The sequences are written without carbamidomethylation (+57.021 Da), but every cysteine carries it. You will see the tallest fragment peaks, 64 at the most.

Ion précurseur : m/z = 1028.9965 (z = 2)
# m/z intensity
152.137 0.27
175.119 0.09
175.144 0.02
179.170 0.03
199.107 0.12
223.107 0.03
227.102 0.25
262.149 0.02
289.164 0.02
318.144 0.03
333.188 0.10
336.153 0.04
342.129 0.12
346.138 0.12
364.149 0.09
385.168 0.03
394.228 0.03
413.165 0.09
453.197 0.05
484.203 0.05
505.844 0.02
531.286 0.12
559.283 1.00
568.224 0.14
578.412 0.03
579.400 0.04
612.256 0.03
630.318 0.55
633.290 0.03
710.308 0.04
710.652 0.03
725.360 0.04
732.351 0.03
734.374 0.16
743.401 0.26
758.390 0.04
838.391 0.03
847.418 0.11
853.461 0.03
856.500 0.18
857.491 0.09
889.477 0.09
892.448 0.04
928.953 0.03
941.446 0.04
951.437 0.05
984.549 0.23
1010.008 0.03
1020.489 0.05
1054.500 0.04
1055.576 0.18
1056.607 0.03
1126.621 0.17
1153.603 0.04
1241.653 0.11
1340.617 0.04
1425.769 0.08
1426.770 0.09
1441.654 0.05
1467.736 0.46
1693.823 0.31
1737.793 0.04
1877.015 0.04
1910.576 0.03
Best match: [Acetyl]-ASYPEPEDAAGALLAPETGR
Match probability: 99%
Other contenders: none
Calculated mass: 2055.9749 Da
Protein: Forkhead box protein L2 (FOXL2, P58012)
Protein positions: 3-22
Residues the ladder does not order: A1-S2, P4-E5, P6-E7, G11-A12, P16-E17, T18-G19
Identified fragments: 175.119 [y1] | 199.107 [int PE-CO] | 227.102 [int PE] | 333.188 [y3] | 336.153 [a3] | 342.129 [int PED] | 346.138 [b3-H2O] | 364.149 [b3] | 385.168 [int PETG] | 413.165 [int PEDA] | 453.197 [int PEPE] | 484.203 [int PEDAA] | 559.283 [y5] | 568.224 [int PEPED] | 630.318 [y6] | 725.360 [y15-H2O(2+)] | 734.374 [y15(2+)] | 743.401 [y7] | 847.418 [y17(2+)] | 856.500 [y8] | 928.953 [y18(2+)] | 984.549 [y10] | 1020.489 [parent-NH3(2+)] | 1055.576 [y11] | 1126.621 [y12] | 1241.653 [y13] | 1467.736 [y15] | 1693.823 [y17]

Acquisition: Species of origin: Homo sapiens. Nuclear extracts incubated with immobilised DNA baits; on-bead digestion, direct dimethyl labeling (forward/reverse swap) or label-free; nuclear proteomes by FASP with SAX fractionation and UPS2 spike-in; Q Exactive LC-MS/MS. Recorded for this sample: strain: K562; method: dimethyl labeling, reverse. The peptide ions were fragmented by HCD.